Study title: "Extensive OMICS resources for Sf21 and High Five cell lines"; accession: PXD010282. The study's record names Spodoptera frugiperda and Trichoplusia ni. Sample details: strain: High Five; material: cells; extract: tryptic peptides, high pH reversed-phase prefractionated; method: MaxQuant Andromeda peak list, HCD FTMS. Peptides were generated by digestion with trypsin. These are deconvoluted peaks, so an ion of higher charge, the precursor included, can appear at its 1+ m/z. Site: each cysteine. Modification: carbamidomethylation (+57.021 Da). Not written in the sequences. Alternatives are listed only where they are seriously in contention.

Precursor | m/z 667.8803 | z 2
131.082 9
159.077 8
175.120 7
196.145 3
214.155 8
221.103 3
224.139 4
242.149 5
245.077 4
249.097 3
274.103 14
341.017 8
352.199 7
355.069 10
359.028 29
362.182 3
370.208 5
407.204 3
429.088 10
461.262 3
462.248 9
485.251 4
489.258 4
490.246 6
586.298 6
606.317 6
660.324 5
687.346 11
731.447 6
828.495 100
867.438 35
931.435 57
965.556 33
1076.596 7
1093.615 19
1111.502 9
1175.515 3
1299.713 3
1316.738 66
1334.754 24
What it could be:
#1 QIQHPTASLIAR, 90%
Modifications: none; Formula: C58H99N19O17; Calculated monoisotopic mass: 1333.7466 Da; Intensity explained: 45%; Bonds covered: 5 of 11; Observed mass: 1333.746 Da; Residues the ladder does not order: Q1-I2, T6-A11
Peak assignments:
internal AS-CO: 131.08
internal AS: 159.08
y1: 175.12
a2: 214.16
b2-H2O: 224.14
b2: 242.15
b3-H2O: 352.20
b3: 370.21
internal HPTA: 407.20
b4-H2O: 489.26
b4-NH3: 490.25
y7: 731.45
y8: 828.50
y9: 965.56
y10-NH3: 1076.60
y10: 1093.62
precursor: 1334.75